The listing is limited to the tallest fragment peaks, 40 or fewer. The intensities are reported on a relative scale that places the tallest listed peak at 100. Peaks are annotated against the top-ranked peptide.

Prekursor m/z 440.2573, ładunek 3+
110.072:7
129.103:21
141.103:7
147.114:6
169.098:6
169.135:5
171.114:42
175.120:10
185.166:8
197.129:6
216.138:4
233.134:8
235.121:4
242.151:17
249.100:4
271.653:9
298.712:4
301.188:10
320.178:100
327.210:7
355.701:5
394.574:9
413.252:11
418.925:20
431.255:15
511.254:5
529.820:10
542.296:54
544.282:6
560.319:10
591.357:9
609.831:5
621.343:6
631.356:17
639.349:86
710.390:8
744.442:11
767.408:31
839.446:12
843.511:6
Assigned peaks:
y1+: 175.12
y3++: 216.14
y4+: 560.32
y5+: 631.36
y6+: 744.44
y7+: 843.51
y9++: 529.82
y4-H2O++: 271.65
y7-H2O++: 413.25
b2-CH4SO+: 197.13
a2+: 233.13
p-CH4SO+++: 418.93
Sequence: M(+15.99)LSKVLAEQKR
How sure: near certain, 99%
Close rivals: -
Modifications: oxidation on M1; Error: +4.7 ppm; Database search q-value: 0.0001; Protein match: Interconverting Keto-and Enol-Groups (DEACI_1564, A0A8S0W887); Position in protein: 56-66; Protein's organism: Acididesulfobacillus acetoxydans; Observed mass: 1317.750 Da

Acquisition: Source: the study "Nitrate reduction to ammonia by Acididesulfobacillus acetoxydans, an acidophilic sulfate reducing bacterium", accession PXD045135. Species of origin: Acididesulfobacillus acetoxydans. Sample details: strain: DSM 29876; material: cells; medium: anoxic basal medium with glycerol and yeast extract; time: mid-exponential phase; treatment: sulfate as electron acceptor (20 mM sulfate). The proteins were cleaved with trypsin. Recorded with HCD fragmentation (instrument: Orbitrap Exploris 480).